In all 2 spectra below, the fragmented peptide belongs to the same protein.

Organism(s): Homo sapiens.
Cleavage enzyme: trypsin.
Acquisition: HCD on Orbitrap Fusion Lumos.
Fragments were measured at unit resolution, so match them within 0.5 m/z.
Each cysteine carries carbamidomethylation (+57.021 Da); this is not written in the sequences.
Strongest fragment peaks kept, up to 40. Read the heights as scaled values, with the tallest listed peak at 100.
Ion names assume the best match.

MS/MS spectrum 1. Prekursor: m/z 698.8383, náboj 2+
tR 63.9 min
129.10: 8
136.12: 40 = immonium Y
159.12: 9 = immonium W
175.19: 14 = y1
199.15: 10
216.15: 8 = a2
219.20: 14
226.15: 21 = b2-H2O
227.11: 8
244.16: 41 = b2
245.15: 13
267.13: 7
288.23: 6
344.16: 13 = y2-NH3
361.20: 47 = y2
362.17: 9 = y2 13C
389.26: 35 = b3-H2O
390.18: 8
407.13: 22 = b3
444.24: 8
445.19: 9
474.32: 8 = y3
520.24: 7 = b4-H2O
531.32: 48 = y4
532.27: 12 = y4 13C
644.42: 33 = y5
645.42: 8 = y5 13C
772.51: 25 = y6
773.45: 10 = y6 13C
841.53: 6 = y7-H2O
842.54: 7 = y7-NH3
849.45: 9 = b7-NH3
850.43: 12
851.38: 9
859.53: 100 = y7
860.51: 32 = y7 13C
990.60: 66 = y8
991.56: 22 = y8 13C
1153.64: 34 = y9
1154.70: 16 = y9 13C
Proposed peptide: ENYMSQLGIWR
Match confidence: very strong, 99%
Other possibilities: none close

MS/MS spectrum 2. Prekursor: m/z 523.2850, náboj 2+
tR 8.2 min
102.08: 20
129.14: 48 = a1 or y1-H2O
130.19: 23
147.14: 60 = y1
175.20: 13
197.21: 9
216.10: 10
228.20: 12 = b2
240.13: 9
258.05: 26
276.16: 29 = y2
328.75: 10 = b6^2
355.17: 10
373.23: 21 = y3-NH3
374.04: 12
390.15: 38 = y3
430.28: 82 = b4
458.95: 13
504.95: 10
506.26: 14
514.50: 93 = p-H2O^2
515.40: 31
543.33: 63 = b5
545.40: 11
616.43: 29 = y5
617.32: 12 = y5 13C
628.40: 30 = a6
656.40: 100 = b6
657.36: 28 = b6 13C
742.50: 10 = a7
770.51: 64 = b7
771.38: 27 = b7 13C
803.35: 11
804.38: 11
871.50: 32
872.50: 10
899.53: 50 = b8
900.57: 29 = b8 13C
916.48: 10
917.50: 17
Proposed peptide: RASDILNEK
Match confidence: very strong, 99%
Other possibilities: none close

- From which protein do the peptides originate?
  Nebulin (NEB, P20929).